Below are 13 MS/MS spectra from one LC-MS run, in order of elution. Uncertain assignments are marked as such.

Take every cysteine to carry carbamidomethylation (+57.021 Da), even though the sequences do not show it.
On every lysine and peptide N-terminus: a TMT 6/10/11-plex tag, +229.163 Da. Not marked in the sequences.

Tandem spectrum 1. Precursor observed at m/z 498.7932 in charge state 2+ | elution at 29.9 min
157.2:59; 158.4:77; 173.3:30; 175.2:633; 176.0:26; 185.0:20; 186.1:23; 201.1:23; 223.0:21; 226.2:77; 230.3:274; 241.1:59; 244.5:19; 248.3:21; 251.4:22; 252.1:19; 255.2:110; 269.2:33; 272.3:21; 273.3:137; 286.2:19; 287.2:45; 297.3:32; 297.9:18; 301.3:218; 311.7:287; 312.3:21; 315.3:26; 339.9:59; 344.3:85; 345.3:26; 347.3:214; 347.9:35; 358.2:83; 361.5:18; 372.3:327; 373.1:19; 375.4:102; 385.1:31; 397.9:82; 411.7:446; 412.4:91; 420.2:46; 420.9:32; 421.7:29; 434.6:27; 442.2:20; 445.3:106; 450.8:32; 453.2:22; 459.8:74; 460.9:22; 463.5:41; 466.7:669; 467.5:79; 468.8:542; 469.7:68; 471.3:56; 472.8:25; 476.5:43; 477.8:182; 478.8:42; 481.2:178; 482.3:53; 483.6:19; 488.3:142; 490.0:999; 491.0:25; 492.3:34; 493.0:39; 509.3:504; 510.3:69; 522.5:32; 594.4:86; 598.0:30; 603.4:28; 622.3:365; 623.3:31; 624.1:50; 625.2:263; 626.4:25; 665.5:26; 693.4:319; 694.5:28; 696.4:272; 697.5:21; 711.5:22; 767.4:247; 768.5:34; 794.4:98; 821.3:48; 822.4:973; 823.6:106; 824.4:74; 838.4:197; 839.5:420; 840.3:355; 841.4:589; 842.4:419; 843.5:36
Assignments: 175.2 y1; 273.3 a1; 286.2 y2-H2O; 301.3 b1; 311.7 b4^2+; 344.3 a2; 347.3 b5^2+; 358.2 y3-NH3; 372.3 b2; 481.2 a3; 488.3 y4; 490.0 p-H2O^2+; 509.3 b3; 510.3 b3 iso1; 622.3 b4; 623.3 b4 iso1; 625.2 y5; 626.4 y5 iso1; 665.5 a5; 693.4 b5; 694.5 b5 iso1; 696.4 y6; 697.5 y6 iso1; 822.4 b6; 823.6 b6 iso1
Assignment: AAHLAER
Match confidence: strong, 85%
Not ruled out: anything else (very weak, 15%)
Calculated mass: 995.5715 Da
Bonds covered: 6 of 6

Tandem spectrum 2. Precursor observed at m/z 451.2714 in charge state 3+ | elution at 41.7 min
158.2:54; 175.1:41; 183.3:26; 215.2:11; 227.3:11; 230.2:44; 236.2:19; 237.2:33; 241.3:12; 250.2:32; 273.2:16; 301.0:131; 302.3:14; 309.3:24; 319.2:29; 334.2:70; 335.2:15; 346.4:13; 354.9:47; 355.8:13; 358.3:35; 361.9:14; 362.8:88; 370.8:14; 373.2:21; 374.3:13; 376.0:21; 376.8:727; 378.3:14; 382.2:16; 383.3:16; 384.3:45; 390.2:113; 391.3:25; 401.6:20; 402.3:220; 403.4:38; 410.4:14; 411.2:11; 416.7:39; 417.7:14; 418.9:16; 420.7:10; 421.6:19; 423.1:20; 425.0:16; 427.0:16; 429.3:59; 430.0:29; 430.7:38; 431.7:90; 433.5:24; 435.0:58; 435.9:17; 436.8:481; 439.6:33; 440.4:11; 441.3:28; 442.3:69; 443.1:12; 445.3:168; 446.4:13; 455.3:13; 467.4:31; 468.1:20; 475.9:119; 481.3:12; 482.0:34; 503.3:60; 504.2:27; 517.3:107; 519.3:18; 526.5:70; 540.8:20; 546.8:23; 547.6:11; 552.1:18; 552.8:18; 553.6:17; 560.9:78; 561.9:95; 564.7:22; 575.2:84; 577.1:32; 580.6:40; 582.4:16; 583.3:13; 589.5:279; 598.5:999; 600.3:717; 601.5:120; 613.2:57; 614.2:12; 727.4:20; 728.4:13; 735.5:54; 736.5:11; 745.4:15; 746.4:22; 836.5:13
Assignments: 175.1 y1; 301.0 y6^2+ or b1; 319.2 y3; 376.8 b5^2+; 390.2 y4; 391.3 y4 iso1; 402.3 b2; 403.4 b2 iso1; 445.3 p-H2O^3+; 475.9 y9^2+; 482.0 b7^2+; 503.3 y5; 504.2 y5 iso1; 517.3 b8^2+ or y10-H2O^2+; 526.5 y10^2+; 560.9 b9^2+; 589.5 b10^2+; 600.3 y6
Assignment: ATPPRPIASGR
Match confidence: very strong, 99%
Calculated mass: 1350.7935 Da
Bonds covered: 8 of 10

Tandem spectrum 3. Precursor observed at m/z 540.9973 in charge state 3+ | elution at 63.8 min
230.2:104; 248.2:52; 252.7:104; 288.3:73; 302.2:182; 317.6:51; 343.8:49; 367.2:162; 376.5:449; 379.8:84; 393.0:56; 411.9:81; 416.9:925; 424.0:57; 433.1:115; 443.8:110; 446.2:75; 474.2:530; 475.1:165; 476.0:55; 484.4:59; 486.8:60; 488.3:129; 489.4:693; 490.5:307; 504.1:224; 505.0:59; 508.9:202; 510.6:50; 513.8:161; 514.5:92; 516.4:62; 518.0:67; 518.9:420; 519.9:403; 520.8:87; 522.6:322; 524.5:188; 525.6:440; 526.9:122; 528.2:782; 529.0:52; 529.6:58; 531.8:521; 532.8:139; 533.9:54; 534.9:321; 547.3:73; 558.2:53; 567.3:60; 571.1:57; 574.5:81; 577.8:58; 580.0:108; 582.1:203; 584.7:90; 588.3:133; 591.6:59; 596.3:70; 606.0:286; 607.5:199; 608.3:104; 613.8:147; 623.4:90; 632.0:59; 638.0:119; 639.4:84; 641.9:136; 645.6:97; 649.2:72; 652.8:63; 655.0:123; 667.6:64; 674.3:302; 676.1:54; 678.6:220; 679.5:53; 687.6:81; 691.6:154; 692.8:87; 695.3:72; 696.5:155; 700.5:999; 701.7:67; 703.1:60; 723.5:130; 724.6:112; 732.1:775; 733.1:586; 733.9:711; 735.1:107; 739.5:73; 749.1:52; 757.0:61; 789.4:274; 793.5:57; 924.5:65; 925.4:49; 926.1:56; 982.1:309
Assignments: nothing assigned
Assignment: no peptide assigned

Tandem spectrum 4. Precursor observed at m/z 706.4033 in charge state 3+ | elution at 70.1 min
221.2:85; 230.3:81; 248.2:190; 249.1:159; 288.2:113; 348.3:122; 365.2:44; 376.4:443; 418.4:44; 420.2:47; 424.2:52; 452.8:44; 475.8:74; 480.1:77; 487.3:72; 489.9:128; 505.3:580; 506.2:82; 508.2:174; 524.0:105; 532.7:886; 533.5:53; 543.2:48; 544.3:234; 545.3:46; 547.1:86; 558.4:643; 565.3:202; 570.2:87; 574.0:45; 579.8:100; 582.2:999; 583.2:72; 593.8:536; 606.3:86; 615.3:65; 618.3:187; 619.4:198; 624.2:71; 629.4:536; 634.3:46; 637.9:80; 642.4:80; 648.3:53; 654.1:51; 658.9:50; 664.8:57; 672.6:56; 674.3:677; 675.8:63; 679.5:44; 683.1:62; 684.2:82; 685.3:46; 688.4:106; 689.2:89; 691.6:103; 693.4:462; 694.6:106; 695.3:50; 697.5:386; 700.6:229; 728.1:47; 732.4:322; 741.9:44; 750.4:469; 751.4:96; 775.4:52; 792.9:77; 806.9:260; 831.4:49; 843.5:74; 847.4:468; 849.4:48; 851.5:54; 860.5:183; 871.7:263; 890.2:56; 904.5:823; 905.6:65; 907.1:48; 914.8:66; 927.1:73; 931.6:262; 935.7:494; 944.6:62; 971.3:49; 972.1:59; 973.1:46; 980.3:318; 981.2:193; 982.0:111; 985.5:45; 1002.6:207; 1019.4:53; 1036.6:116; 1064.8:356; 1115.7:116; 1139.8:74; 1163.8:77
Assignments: nothing assigned
Assignment: none found

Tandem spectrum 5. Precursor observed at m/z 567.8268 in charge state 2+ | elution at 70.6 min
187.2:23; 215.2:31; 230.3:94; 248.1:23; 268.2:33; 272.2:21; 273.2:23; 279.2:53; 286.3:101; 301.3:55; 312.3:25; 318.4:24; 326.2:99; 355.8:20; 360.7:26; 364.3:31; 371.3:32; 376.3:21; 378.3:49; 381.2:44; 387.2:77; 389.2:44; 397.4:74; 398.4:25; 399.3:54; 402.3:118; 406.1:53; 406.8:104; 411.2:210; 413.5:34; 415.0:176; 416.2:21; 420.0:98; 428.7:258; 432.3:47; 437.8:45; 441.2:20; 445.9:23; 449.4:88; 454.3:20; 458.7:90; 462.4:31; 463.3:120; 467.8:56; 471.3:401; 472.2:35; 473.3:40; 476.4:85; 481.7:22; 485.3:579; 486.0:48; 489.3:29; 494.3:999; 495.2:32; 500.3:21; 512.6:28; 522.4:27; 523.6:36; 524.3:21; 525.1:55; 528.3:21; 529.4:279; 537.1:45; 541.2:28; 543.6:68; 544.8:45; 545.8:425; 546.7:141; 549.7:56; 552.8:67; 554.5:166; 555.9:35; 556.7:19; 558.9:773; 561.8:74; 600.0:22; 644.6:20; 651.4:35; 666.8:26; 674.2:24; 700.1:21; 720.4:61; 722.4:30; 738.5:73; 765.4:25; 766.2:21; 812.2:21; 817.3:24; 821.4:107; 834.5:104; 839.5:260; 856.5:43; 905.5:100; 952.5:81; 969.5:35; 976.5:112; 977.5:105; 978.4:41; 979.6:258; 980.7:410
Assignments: 273.2 a1; 279.2 y2; 301.3 b1; 387.2 a2; 428.7 b6^2+; 485.3 b7^2+; 554.5 b3-NH3; 558.9 p-H2O^2+; 651.4 b4-NH3; 720.4 y6; 738.5 b5-NH3; 834.5 y7; 839.5 b6-NH3; 856.5 b6; 952.5 b7-NH3; 969.5 b7
Assignment: ANRPSTLF
Match confidence: weak, 45%
Not ruled out: anything else (weak, 55%)

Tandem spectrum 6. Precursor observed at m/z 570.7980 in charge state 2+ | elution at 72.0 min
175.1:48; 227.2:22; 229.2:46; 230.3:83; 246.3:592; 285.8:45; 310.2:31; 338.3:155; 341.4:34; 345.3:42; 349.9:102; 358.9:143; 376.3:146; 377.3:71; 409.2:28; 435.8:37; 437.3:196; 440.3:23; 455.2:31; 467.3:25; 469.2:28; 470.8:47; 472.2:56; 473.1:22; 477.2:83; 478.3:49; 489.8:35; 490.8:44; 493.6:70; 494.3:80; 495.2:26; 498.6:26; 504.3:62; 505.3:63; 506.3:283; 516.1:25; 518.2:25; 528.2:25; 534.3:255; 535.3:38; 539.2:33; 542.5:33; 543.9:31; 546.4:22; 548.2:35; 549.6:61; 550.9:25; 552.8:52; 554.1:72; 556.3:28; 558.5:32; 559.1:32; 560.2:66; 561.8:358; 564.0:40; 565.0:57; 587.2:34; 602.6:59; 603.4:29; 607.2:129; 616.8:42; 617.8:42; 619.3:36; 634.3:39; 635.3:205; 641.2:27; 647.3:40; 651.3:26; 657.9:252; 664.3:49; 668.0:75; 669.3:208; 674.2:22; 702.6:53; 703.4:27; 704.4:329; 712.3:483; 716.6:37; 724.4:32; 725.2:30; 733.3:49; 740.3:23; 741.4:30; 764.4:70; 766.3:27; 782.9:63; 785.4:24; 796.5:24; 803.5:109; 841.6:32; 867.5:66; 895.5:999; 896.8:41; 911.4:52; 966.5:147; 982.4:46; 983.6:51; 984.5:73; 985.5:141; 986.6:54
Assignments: 175.1 y1; 246.3 y2; 455.2 y4-NH3; 472.2 y4; 473.1 y4 iso1; 506.3 b2; 561.8 p-H2O^2+; 635.3 y5; 651.3 b3-H2O; 669.3 b3; 764.4 y6; 766.3 b4; 895.5 b5; 966.5 b6
Assignment: FEYPEAR
Match confidence: moderate, 80%
Not ruled out: anything else (very weak, 20%)

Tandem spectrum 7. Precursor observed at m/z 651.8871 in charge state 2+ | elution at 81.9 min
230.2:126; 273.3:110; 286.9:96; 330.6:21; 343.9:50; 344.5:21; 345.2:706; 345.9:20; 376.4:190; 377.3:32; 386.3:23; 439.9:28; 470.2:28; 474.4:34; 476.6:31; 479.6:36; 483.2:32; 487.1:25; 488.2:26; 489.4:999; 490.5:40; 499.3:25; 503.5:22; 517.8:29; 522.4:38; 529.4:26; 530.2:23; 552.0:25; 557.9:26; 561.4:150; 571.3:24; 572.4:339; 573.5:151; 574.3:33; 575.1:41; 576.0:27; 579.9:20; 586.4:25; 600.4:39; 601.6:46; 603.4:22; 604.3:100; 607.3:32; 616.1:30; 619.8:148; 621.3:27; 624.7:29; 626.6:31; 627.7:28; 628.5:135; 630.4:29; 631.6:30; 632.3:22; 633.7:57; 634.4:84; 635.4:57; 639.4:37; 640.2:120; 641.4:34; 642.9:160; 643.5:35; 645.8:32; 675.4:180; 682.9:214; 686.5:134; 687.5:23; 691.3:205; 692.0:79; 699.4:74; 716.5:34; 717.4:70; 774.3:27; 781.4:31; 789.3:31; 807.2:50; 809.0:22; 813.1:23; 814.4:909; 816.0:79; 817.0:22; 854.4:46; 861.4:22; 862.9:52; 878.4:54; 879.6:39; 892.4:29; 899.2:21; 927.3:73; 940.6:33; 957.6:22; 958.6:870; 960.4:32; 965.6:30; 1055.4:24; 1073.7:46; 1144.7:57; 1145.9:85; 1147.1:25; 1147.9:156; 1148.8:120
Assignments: 345.2 b1; 376.4 y1; 377.3 y1 iso1; 489.4 y2; 490.5 y2 iso1; 529.4 b3; 586.4 y3-H2O; 604.3 y3; 628.5 b4; 642.9 p-H2O^2+; 675.4 y4; 699.4 b5; 814.4 b6; 940.6 y7-H2O; 958.6 y7
Assignment: DPSVADLK
Match confidence: strong, 95%
Calculated mass: 1301.7597 Da
Bonds covered: 6 of 7

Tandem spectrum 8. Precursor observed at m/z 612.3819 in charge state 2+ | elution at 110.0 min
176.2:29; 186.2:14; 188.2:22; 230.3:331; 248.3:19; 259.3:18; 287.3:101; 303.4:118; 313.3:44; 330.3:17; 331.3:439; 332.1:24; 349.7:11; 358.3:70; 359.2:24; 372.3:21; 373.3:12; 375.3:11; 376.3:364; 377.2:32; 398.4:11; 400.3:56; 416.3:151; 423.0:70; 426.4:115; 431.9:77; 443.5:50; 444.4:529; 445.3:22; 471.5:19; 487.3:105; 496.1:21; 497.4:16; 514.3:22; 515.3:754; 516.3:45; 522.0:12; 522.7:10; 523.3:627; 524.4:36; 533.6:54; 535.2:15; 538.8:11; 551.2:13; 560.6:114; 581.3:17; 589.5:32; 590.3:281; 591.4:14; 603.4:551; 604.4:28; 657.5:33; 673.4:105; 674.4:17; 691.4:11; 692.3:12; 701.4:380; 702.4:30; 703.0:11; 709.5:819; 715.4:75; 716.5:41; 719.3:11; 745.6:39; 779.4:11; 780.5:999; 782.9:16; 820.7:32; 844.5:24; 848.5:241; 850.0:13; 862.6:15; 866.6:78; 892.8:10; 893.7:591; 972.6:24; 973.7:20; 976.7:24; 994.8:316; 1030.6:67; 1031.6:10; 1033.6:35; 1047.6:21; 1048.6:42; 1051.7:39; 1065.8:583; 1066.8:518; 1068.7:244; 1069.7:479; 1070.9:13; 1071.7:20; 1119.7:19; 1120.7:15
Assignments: nothing assigned
Assignment: unidentified

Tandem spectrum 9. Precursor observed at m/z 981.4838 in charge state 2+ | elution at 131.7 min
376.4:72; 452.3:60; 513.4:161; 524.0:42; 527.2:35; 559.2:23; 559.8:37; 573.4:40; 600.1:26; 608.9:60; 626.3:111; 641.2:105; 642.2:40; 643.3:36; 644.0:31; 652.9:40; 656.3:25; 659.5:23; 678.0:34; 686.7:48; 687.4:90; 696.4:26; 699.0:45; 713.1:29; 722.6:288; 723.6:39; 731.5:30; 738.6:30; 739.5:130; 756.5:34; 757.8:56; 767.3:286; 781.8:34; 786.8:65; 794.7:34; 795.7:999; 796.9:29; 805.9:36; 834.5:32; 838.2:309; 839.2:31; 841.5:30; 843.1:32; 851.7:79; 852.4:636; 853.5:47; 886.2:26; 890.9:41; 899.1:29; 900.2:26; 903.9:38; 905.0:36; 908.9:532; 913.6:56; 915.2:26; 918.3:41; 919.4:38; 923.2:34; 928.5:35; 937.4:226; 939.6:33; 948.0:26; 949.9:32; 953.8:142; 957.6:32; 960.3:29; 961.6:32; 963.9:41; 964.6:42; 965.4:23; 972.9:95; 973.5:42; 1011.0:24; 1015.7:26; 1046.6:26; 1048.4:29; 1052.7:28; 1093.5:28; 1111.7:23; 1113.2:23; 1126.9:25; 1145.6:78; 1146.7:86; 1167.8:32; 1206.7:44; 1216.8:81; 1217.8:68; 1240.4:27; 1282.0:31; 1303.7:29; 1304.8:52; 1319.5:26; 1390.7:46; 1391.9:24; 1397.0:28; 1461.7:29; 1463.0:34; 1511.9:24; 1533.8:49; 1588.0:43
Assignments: 527.2 b2; 641.2 y8-H2O; 659.5 y8; 722.6 b11-H2O^2+; 767.3 b12^2+; 795.7 b13^2+; 852.4 b14^2+; 908.9 b15^2+; 918.3 b5; 937.4 b16^2+; 1046.6 b6; 1145.6 b7; 1216.8 b8; 1217.8 b8 iso1; 1390.7 b10; 1461.7 b11
Assignment: CHDFEQVASSAAGLLGA
Match confidence: very strong, 99%
Calculated mass: 1960.9516 Da
Bonds covered: 13 of 16

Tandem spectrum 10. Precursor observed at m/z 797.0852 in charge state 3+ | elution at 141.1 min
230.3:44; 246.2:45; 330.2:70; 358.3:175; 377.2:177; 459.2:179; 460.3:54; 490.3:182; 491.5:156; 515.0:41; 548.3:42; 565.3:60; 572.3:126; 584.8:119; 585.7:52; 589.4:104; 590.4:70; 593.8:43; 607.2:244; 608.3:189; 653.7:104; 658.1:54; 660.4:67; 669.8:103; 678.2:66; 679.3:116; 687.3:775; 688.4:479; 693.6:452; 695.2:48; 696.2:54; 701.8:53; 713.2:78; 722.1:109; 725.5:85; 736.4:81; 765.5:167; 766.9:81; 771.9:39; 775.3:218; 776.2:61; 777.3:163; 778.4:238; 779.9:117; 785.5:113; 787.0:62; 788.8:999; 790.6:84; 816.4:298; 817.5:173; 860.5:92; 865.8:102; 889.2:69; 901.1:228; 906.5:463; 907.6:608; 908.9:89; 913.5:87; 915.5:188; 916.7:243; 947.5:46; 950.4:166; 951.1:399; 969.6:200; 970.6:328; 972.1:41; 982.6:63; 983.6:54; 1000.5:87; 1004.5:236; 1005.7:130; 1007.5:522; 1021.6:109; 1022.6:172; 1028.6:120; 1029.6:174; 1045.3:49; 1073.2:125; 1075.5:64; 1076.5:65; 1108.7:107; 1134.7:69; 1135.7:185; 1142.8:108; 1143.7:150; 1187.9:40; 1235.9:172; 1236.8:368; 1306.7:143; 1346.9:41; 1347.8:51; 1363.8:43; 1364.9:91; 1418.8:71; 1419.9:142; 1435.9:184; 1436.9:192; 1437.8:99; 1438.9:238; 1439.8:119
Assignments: 246.2 y2; 377.2 y3; 490.3 y4; 572.3 y5-NH3; 589.4 y5; 658.1 b10^2+; 660.4 y6; 693.6 b11^2+; 722.1 b12^2+; 765.5 b13^2+ or y15-H2O^2+; 860.5 y8; 865.8 b15^2+; 901.1 b16^2+; 913.5 b7; 947.5 y9; 950.4 b17^2+; 982.6 b8-H2O; 1000.5 b8; 1004.5 y10; 1005.7 y10 iso1; 1075.5 y11
Assignment: LLAADEASWQAGSAEAVLMAR
Match confidence: strong, 90%
Calculated mass: 2388.2310 Da
Bonds covered: 11 of 20

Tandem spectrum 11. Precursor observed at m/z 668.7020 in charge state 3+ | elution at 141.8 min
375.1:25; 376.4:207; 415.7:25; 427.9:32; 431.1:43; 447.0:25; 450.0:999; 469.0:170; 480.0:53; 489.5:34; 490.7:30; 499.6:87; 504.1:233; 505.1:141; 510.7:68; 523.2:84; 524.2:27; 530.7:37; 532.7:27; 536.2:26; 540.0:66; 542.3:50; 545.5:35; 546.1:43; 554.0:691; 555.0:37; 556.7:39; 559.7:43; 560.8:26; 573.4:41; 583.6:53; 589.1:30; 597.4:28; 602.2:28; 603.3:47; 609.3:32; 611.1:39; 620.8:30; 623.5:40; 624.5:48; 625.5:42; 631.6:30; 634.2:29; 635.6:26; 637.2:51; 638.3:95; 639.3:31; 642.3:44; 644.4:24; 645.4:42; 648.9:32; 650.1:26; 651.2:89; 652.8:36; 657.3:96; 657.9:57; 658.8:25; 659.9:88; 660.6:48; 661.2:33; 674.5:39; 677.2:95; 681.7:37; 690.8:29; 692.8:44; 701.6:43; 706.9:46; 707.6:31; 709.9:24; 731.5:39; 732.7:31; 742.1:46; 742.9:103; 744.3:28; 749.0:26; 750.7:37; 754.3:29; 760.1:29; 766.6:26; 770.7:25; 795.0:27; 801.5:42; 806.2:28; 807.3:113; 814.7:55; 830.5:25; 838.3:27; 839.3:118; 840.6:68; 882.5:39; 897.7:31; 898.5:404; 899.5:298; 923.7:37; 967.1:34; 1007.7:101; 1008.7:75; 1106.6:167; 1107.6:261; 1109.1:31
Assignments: 376.4 y1; 450.0 y5^2+; 469.0 b6^2+; 499.6 y6^2+; 504.1 b7^2+; 523.2 y2; 524.2 y2 iso1; 554.0 b8^2+; 638.3 y3; 639.3 y3 iso1; 801.5 y4; 839.3 b5; 898.5 y5; 899.5 y5 iso1; 1007.7 b7; 1008.7 b7 iso1; 1106.6 b8
Assignment: IYFDAPAVPYDFK
Match confidence: strong, 90%
Calculated mass: 2003.0810 Da
Bonds covered: 8 of 12

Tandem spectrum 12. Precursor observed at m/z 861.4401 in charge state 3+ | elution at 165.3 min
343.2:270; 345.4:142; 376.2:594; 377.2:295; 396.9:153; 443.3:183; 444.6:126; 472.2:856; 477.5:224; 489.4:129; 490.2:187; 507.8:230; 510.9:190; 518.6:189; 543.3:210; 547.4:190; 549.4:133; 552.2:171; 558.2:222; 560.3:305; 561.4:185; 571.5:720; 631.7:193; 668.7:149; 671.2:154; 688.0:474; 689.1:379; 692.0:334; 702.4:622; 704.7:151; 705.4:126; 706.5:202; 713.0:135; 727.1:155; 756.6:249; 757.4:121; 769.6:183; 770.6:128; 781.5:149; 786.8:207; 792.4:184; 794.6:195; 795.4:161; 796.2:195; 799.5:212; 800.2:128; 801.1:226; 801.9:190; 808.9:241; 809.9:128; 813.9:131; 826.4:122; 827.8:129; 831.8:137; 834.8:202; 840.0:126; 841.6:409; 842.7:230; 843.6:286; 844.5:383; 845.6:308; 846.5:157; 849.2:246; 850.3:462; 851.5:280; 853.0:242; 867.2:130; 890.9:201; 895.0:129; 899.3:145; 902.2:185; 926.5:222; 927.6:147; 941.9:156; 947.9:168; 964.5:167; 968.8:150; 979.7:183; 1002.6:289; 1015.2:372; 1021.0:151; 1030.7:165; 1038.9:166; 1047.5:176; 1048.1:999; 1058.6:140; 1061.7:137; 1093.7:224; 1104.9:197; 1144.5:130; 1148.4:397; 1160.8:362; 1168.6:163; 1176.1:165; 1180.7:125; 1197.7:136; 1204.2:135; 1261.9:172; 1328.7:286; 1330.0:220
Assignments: 376.2 y3; 489.4 y4; 547.4 a3 or y9^2+; 560.3 y5; 688.0 b10^2+; 947.9 y16^2+ or b14^2+; 964.5 y8; 1047.5 b16^2+; 1093.7 y9
Assignment: SEEILTTEELDELYQALSNR
Match confidence: moderate, 65%
Not ruled out: anything else (very weak, 35%)

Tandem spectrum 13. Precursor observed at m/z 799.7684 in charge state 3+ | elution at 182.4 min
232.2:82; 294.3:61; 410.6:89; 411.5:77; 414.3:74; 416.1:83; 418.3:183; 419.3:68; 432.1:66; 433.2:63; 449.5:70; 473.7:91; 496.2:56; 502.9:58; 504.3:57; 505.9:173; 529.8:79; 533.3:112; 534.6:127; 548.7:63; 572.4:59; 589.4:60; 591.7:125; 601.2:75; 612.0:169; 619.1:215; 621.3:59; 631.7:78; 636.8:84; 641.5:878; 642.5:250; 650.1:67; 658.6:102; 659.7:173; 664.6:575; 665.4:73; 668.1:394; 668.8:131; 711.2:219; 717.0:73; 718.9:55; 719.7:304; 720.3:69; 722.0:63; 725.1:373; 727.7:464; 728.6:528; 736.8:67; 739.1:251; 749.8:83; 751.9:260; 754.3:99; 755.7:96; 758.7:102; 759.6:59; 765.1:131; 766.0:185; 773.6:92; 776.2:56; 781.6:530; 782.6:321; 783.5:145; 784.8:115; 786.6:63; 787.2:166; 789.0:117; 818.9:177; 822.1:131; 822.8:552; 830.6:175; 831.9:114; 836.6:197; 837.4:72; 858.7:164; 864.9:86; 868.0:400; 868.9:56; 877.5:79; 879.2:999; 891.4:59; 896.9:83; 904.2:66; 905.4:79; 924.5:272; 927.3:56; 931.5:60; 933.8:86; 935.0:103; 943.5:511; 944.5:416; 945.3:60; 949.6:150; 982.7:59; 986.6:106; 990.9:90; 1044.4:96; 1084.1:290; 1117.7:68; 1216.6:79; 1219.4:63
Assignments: nothing assigned
Assignment: unassigned

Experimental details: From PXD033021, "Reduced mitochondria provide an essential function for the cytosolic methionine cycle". Derived from Paratrimastix pyriformis. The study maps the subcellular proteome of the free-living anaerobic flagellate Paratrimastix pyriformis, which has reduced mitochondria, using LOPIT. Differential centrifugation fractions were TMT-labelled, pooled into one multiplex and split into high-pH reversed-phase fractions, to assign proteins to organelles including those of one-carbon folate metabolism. Conditions of this sample: material: cells; tmt channels: differential centrifugation subcellular fractions (LOPIT). Proteolysis: trypsin. Mass spectrometer: Orbitrap Fusion. Fragmentation method: CID. Fragment masses are of low resolution, good to about 0.5 m/z.